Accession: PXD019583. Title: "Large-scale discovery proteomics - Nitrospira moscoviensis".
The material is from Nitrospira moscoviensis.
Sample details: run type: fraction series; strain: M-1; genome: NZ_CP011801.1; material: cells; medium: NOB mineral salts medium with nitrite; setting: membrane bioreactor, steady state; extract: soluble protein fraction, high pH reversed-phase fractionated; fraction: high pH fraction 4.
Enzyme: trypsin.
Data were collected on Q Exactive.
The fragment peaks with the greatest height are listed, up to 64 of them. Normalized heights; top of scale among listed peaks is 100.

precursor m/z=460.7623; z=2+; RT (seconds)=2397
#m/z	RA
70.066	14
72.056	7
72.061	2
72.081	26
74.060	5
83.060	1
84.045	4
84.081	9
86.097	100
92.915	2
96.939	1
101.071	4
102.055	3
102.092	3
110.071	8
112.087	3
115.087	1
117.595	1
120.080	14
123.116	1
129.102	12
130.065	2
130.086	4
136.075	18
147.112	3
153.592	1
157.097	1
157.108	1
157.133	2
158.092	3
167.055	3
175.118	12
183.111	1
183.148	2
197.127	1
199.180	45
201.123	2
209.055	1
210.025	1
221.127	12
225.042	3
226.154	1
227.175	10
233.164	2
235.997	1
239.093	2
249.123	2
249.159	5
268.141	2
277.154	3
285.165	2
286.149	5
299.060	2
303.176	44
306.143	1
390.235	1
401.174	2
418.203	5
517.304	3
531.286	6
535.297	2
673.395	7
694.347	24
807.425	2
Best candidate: LIYLDQR
Estimated confidence: 99%
Mass error: -2.9 ppm; Intensity explained: 63%; Backbone bonds with an ion: 6 of 6; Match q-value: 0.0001; Protein match: Putative Proline iminopeptidase (NITMOv2_3217, A0A0K2GFI6); Location: 49-55; Observed mass: 919.510 Da; Order not fixed by the main ion series: none
Identified fragments:
imm Q-17 84.045
imm L/I 86.097
imm Q 101.071
imm R-17 112.087
imm Y 136.075
y1-18 157.108
y1-17 158.092
y1 175.118
a2 199.180
b2 227.175
int. IY-28 249.159
int. IY 277.154
y2-18 285.165
y2-17 286.149
y2 303.176
b3 390.235
y3-17 401.174
y3 418.203
y4 531.286
y5 694.347
y6 807.425